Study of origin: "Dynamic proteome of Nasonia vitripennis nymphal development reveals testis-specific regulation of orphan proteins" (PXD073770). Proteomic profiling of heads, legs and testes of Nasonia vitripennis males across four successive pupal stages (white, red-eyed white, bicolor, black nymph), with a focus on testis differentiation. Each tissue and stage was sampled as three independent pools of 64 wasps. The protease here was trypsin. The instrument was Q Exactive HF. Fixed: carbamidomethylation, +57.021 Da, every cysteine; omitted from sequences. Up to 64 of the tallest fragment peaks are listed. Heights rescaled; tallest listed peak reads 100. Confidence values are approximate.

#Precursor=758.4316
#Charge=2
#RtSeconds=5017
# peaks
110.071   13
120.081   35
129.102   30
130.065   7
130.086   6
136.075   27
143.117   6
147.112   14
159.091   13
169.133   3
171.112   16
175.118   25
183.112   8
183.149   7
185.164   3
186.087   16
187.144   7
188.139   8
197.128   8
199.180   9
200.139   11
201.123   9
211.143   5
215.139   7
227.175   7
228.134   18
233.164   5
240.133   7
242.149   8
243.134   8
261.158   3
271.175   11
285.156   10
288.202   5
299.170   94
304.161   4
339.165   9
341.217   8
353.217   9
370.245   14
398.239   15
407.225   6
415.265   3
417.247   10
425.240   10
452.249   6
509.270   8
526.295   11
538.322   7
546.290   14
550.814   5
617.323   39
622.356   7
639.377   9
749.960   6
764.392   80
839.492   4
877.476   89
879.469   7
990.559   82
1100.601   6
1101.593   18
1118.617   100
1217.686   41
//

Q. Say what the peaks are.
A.
  175.118 y1 +R
  304.161 y2 +E
  417.247 y3 +I
  546.290 y4 +E
  617.323 y5 +A
  764.392 y6 +F
  877.476 y7 +L
  990.559 y8 +L
  1118.617 y9 +Q
  1217.686 y10 +V
  171.112 b2 +LG
  299.170 b3 +Q
  398.239 b4 +V
  526.295 b5 +Q
  639.377 b6 +L
  1100.601 y9-H2O
  1101.593 y9-NH3
  509.270 b5-NH3
  622.356 b6-NH3
  143.117 a2
  271.175 a3
  370.245 a4
  186.087 internal-GQ
  199.180 internal-LL-CO
  200.139 internal-QV-CO
  215.139 internal-EI-CO
  227.175 internal-LL
  228.134 internal-QV
  233.164 internal-LF-CO
  242.149 internal-QL
  243.134 internal-EI
  261.158 internal-LF
  285.156 internal-GQV
  341.217 internal-VQL
  120.081 imm(F)

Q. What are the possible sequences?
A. LGQVQLLFAEIER
Confidence: 0.99